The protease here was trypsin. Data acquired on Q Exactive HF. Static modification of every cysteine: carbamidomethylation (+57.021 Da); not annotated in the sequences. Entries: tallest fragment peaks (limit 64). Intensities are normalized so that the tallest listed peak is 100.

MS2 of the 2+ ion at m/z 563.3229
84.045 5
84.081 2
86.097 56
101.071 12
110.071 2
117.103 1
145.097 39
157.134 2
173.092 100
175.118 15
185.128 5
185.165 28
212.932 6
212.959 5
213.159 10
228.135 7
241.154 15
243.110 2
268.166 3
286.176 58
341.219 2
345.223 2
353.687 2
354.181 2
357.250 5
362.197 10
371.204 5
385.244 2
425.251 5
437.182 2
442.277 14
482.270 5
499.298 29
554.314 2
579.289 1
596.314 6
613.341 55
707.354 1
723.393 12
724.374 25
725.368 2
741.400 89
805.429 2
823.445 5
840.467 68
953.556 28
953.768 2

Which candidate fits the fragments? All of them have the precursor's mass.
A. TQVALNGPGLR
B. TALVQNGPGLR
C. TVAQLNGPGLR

Option: B; peptide: TALVQNGPGLR. How many b and y ions does each candidate match? 5 for A, 12 for B and 5 for C.

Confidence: confident, 99%
Peak assignments:
175.118,y1
345.223,y3
442.277,y4
499.298,y5
613.341,y6
741.400,y7
371.204,y7++
840.467,y8
953.556,y9
173.092,b2
286.176,b3
385.244,b4
425.251,y4-NH3
482.270,y5-NH3
596.314,y6-NH3
724.374,y7-NH3
823.445,y8-NH3
268.166,b3-H2O
145.097,a2
357.250,a4
554.314,p-H2O++
157.134,int. AL-CO
185.128,int. AL
185.165,int. LV-CO
213.159,int. LV
228.135,int. VQ
243.110,int. QN
341.219,int. LVQ
84.045,imm(Q-NH3)
86.097,imm(L/I)
101.071,imm(Q)